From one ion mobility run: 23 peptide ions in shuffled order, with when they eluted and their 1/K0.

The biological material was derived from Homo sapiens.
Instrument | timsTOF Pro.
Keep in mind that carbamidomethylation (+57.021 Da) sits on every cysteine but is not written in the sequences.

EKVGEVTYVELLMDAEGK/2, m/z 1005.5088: 79.4 min, 1/K0 1.199
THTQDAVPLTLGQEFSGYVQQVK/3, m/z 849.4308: 77.5 min, 1/K0 0.992
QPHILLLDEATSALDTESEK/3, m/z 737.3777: 78.8 min, 1/K0 0.955
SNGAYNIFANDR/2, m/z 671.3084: 53.3 min, 1/K0 0.949
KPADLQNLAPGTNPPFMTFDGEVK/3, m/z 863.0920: 75.1 min, 1/K0 0.986
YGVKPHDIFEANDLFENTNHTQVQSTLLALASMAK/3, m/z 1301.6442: 94.7 min, 1/K0 1.261
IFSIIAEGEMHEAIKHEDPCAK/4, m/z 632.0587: 56.8 min, 1/K0 0.918
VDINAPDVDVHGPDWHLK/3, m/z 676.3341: 60.5 min, 1/K0 0.909
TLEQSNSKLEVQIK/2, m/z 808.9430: 38.0 min, 1/K0 1.117
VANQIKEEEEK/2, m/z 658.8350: 15.6 min, 1/K0 0.967
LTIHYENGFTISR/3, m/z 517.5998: 56.6 min, 1/K0 0.780
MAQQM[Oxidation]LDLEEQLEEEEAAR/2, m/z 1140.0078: 65.7 min, 1/K0 1.239
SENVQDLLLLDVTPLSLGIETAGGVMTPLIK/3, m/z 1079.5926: 107.2 min, 1/K0 1.109
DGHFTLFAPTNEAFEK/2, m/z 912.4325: 67.6 min, 1/K0 1.116
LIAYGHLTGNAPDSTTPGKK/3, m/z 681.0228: 36.0 min, 1/K0 0.958
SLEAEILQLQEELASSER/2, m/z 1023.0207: 99.7 min, 1/K0 1.174
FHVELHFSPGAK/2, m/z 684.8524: 45.9 min, 1/K0 1.018
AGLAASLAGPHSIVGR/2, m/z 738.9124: 49.3 min, 1/K0 1.064
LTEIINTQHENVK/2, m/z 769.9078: 34.2 min, 1/K0 1.087
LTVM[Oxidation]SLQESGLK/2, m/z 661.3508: 49.1 min, 1/K0 0.957
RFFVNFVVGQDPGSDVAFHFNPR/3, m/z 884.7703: 80.7 min, 1/K0 1.010
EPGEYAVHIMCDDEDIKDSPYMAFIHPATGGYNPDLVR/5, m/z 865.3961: 84.4 min, 1/K0 1.124
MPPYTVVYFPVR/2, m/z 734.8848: 77.3 min, 1/K0 1.013